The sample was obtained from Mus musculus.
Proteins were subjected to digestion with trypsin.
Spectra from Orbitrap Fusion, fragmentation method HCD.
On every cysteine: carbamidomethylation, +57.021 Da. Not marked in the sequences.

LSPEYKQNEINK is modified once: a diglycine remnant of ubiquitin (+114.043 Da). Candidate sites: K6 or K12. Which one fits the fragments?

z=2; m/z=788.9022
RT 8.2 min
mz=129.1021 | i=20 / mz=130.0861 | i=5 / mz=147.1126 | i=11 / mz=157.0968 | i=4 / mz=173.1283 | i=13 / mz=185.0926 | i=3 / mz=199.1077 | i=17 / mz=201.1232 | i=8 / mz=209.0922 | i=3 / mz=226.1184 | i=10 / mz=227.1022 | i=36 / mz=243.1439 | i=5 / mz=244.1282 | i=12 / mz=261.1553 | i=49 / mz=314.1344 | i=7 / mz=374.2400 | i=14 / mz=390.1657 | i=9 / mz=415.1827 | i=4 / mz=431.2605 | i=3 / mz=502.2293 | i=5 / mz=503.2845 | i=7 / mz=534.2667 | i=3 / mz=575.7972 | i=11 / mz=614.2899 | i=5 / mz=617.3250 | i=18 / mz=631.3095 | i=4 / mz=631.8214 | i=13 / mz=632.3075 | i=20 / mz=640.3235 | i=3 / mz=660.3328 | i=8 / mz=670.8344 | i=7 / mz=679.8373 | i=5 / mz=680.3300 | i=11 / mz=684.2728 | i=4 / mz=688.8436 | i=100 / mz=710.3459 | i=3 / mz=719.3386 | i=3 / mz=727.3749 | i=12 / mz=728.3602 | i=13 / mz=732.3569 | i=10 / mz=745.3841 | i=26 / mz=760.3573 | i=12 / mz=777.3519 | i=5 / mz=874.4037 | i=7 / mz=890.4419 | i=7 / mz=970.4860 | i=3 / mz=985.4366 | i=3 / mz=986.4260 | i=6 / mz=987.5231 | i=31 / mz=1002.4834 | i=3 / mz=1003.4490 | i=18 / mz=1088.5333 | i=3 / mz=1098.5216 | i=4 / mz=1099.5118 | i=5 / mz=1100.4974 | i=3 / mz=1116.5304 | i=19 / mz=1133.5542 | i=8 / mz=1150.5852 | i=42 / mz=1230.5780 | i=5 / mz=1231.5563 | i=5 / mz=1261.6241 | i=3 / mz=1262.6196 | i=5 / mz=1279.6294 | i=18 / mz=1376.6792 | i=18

The site is K6: LSPEYK[GG]QNEINK. K6 accounts for y1 at 147.1126, y3 at 374.2400 and y6 at 745.3841, which K12 cannot do.

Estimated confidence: 0.99
Matched peaks:
- 129.1021: y1-H2O
- 130.0861: y1-NH3
- 147.1126: y1
- 157.0968: int. SP-CO
- 173.1283: a2
- 185.0926: int. SP
- 199.1077: int. PE-CO
- 201.1232: b2
- 209.0922: int. PE-H2O
- 227.1022: int. PE
- 243.1439: y2-H2O
- 244.1282: y2-NH3
- 261.1553: y2
- 314.1344: int. SPE
- 374.2400: y3
- 390.1657: int. PEY
- 503.2845: y4
- 534.2667: int. YK[GG]Q
- 575.7972: y8++
- 614.2899: int. K[GG]QNE
- 617.3250: y5
- 631.3095: y9-H2O++
- 632.3075: int. PEYK[GG]
- 640.3235: y9++
- 679.8373: y10-H2O++
- 680.3300: y10-NH3++
- 688.8436: y10++
- 727.3749: y6-H2O
- 728.3602: y6-NH3
- 732.3569: y11++
- 745.3841: y6
- 760.3573: int. PEYK[GG]Q
- 874.4037: int. PEYK[GG]QN
- 987.5231: y7
- 1133.5542: y8-NH3
- 1150.5852: y8
- 1261.6241: y9-H2O
- 1262.6196: y9-H2O isotope
- 1279.6294: y9
- 1376.6792: y10